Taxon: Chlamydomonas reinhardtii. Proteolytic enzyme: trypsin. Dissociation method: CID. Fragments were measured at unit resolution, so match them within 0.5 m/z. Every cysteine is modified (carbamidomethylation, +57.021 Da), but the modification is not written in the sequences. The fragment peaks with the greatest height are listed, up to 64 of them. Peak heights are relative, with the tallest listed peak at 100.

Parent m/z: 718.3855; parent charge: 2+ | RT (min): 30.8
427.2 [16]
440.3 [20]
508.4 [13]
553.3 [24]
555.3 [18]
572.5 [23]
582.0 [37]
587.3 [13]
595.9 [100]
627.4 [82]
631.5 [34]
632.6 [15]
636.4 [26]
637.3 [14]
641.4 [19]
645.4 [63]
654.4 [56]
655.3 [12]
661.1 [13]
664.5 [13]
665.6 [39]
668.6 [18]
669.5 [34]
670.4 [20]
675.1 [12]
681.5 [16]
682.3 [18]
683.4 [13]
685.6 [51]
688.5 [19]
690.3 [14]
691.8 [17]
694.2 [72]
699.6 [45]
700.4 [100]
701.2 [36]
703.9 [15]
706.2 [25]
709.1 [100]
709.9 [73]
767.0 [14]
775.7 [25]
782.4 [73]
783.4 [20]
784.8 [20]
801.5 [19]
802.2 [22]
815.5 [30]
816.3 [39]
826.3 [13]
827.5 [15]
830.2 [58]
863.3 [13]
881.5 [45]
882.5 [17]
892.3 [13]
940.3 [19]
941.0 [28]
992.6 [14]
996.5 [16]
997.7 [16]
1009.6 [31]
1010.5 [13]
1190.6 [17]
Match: PGSGQQVTQLGHVK
Match probability: 0.99
Theoretical neutral mass: 1434.7579 Da; Precursor error: -1.0 ppm; Matched intensity: 36%; Peptide ends: one end was not made by the enzyme; Stretches of unproven order: P1-G2, S3-Q5, G11-H12
Marked peaks: 427.2 is b5, 440.3 is y4, 553.3 is y5, 555.3 is b6, 595.9 is b12^2, 641.4 is y12^2, 645.4 is b13^2, 654.4 is b7, 655.3 is b7 M+1, 664.5 is y6-NH3, 681.5 is y6, 709.1 is prec-H2O^2, 782.4 is y7, 783.4 is y7 M+1, 881.5 is y8, 882.5 is y8 M+1, 992.6 is y9-NH3, 996.5 is b10, 1009.6 is y9, 1010.5 is y9 M+1, 1190.6 is b12